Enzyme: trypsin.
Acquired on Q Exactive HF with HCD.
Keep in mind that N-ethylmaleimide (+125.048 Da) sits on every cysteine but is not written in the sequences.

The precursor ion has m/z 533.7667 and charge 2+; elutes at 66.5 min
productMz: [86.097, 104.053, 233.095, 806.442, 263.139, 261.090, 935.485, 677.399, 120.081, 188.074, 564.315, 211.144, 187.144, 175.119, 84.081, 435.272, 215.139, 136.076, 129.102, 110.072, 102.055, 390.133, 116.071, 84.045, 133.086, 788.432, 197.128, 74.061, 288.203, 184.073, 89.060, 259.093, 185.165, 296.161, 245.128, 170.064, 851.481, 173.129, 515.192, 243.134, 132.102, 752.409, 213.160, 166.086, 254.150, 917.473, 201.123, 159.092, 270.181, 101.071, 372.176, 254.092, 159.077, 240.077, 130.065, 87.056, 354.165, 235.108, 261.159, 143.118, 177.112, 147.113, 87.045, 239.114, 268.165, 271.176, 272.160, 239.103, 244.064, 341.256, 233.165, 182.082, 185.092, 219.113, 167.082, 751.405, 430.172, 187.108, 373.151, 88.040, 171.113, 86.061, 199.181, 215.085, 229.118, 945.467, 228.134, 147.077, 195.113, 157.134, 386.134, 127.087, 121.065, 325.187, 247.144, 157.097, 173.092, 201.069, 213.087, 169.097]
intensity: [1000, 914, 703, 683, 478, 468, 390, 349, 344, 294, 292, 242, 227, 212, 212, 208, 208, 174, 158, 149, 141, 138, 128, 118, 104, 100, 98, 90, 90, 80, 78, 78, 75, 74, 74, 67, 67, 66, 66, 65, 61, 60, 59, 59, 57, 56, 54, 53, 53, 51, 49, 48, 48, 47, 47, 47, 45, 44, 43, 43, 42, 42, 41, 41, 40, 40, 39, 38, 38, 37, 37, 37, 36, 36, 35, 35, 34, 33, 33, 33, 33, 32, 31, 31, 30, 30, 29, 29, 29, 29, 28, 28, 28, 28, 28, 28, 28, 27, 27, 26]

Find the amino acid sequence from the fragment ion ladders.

Given a precursor m/z of 533.7667 and a charge of 2+, the neutral mass equals 1065.519 Da.

Beginning at water plus a proton (19.018), read the y ions from the C-terminus:
y1 175.119: +156.101 = R
y2 288.203: +113.084 = L/I
y3 435.272: +147.069 = F
y4 564.315: +129.043 = E
y5 677.399: +113.084 = L/I
y6 806.442: +129.043 = E
y7 935.485: +129.043 = E
Beyond the last y ion, up to the whole peptide (MH+): 131.04 = M

Beginning at a proton (1.007), read the b ions from the N-terminus:
b2 261.090: +260.083 = a gap consistent with E + M
b3 390.133: +129.043 = E

The peptide matched here is MEELEFLR; its mass is calculated as 1065.516 Da. Telling L from I takes more than these masses.

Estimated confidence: firm
Marked peaks:
ion	m/z
y1	175.119
y2	288.203
y3	435.272
y4	564.315
y5	677.399
y6	806.442
y7	935.485
b2	261.090
b3	390.133
y2-NH3	271.176
y6-H2O	788.432
y7-H2O	917.473
a2	233.095
EL-CO internal	215.139
FL-CO internal	233.165
EL internal	243.134
EE internal	259.093
FL internal	261.159
EEL-H2O internal	354.165
EEL internal	372.176
imm E-H2O	84.045
imm L/I	86.097
imm E	102.055
imm M	104.053
imm F	120.081